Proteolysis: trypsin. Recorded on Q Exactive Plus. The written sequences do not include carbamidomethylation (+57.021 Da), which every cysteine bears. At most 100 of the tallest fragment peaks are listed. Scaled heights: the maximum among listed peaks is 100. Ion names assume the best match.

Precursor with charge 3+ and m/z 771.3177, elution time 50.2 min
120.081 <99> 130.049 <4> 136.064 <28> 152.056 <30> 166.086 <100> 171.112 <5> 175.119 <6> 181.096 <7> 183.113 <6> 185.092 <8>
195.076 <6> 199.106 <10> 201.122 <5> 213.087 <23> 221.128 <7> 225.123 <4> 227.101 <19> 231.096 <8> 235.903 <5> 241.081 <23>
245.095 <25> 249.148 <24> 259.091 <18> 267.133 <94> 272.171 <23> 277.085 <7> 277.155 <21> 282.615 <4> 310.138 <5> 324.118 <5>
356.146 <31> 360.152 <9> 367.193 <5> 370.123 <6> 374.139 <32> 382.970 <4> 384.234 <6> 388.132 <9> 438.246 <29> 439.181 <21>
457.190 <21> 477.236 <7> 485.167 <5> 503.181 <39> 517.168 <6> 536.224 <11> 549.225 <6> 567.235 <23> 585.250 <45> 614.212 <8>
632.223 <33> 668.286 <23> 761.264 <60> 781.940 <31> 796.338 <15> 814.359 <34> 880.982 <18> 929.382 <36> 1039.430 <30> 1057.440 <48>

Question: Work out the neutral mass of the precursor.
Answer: 2310.931 Da, which is the difference m/z − 1.00728 multiplied by 3.

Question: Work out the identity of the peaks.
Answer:
166.086,y(1)
267.133,y(2)
227.101,b(2)
356.146,b(3)
457.190,b(4)
585.250,b(5)
814.359,b(7)
929.382,b(8)
1057.440,b(9)
477.236,y(4)-H2O
439.181,b(4)-H2O
567.235,b(5)-H2O
668.286,b(6)-H2O
796.338,b(7)-H2O
1039.430,b(9)-H2O
199.106,a(2)
213.087,internal ET-H2O
231.096,internal ET
241.081,internal EE-H2O
245.095,internal PM[+15.9949]
259.091,internal EE
277.085,internal M[+15.9949]E
370.123,internal EEE-H2O
374.139,internal PM[+15.9949]E
388.132,internal EEE
503.181,internal PM[+15.9949]EE
632.223,internal PM[+15.9949]EEE
761.264,internal PM[+15.9949]EEEE
120.081,imm(F)

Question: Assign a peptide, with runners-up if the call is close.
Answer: PEETQTQDQPM[+15.9949]EEEEVETF (prob. 0.99)